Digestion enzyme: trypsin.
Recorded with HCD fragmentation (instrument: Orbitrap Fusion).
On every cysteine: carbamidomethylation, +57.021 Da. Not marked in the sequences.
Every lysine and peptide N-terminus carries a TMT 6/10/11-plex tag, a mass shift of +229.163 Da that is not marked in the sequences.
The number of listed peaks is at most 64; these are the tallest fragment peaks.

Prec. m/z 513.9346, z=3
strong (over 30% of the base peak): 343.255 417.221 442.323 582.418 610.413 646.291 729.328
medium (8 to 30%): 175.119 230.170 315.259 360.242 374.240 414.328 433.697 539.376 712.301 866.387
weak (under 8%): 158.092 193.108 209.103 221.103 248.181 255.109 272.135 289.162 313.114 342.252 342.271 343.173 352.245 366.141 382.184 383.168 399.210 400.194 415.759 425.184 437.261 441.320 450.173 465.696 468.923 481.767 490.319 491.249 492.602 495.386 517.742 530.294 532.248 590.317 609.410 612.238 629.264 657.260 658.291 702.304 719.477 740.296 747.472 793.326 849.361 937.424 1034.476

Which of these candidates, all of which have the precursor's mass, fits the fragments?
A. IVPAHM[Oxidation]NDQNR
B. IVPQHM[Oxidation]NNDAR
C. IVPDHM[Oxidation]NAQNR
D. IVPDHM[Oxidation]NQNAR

Option: A; peptide: IVPAHM[Oxidation]NDQNR.

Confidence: 99%
Assignments: 158.092 = y1-NH3, 175.119 = y1, 209.103 = internal-AH, 230.170 = cleaved tag, 272.135 = y2-NH3, 289.162 = y2, 315.259 = a1, 343.255 = b1, 374.240 = b5^2, 399.210 = y3-H2O, 400.194 = y3-NH3, 414.328 = a2, 417.221 = y3, 433.697 = y7-CH4SO^2, 442.323 = b2, 465.696 = y7^2, 492.602 = prec-CH4SO^3, 532.248 = y4, 539.376 = b3, 582.418 = a4, 610.413 = b4, 629.264 = y5-NH3, 646.291 = y5, 719.477 = a5, 729.328 = y6-CH4SO, 747.472 = b5, 793.326 = y6, 866.387 = y7-CH4SO, 937.424 = y8-CH4SO, 1034.476 = y9-CH4SO